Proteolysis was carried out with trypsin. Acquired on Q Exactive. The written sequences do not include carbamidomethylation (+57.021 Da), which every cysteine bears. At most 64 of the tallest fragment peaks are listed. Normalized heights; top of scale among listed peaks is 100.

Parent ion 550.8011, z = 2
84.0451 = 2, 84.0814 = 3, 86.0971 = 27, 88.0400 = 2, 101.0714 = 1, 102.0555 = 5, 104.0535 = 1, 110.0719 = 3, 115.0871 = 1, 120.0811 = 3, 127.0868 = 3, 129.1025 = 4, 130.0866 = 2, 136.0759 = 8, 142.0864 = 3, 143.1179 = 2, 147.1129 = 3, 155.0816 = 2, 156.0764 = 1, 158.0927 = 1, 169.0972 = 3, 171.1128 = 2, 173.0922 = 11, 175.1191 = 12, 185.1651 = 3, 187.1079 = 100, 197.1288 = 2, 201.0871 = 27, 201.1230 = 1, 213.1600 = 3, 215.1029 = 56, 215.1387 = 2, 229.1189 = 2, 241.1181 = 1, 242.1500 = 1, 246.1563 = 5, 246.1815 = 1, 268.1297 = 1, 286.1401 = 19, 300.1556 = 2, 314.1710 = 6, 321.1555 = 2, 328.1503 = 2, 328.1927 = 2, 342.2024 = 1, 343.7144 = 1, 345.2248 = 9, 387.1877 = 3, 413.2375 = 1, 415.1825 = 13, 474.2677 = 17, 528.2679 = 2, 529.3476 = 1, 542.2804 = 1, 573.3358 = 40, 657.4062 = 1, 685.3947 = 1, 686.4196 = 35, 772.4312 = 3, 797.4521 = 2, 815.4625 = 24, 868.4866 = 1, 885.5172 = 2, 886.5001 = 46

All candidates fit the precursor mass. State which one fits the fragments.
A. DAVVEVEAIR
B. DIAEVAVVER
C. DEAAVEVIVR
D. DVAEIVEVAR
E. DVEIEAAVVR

Answer: D
Count the b and y ions that match: 3 for A, 6 for B, 1 for C, 13 for D and 3 for E.

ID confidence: 0.99
Explained peaks:
187.1079 → a2
215.1029 → b2
886.5001 → y8
573.3358 → y5
686.4196 → y6
201.0871 → internal AE
86.0971 → imm L/I
815.4625 → y7
286.1401 → b3
474.2677 → y4
415.1825 → b4
175.1191 → y1
173.0922 → internal AE-CO
345.2248 → y3
314.1710 → internal AEI
102.0555 → imm E
246.1563 → y2
185.1651 → internal IV-CO
387.1877 → a4
213.1600 → internal IV
84.0451 → imm E-H2O
528.2679 → b5
797.4521 → y7-H2O
171.1128 → internal VA
88.0400 → a1
229.1189 → internal VE
300.1556 → internal VAE
143.1179 → internal VA-CO
343.7144 → y6++
268.1297 → b3-H2O
201.1230 → internal VE-CO
342.2024 → internal EIV
413.2375 → internal VAEI
868.4866 → y8-H2O
158.0927 → y1-NH3
Looks chimeric with: DVIDQAVALR [z=2] - b3 328.1927, y5 529.3476, y6 657.4062, y7 772.4312, y8 885.5172